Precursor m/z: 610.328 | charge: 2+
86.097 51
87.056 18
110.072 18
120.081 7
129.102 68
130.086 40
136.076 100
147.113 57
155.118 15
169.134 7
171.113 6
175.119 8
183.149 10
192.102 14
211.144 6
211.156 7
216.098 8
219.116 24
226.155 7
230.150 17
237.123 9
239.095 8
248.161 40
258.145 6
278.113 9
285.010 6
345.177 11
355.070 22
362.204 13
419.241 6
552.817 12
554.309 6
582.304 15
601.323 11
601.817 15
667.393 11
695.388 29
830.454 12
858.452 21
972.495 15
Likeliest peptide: RVYYLYNTK [confident, 99%]
Modifications: none
Chemical formula: C58H86N14O15
Theoretical neutral mass: 1218.6397 Da
Share of listed intensity explained: 75%
Bond coverage: 6 of 8
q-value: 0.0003
Observed mass: 1218.641 Da
Residues whose order the peaks leave open: R1-Y3
Ion assignments:
m/z 86.097: imm. L/I
m/z 87.056: imm. N
m/z 129.102: y1-H2O+
m/z 130.086: y1-NH3+
m/z 136.076: imm. Y
m/z 147.113: y1+
m/z 216.098: int(NT)
m/z 230.150: y2-H2O+
m/z 248.161: y2+
m/z 278.113: int(YN)
m/z 345.177: y3-NH3+
m/z 362.204: y3+
m/z 419.241: b3+
m/z 554.309: a4+
m/z 582.304: b4+
m/z 601.323: parent-H2O++
m/z 601.817: parent-NH3++
m/z 667.393: a5+
m/z 695.388: b5+
m/z 830.454: a6+
m/z 858.452: b6+
m/z 972.495: b7+

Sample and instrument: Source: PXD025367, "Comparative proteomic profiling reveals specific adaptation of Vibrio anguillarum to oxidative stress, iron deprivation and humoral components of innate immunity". Sample organism: Vibrio anguillarum. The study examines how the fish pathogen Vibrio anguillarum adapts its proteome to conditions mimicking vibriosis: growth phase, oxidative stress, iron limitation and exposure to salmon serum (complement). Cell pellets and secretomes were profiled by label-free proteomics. Digestion: trypsin. Mass spectrometer Q Exactive, fragmentation HCD.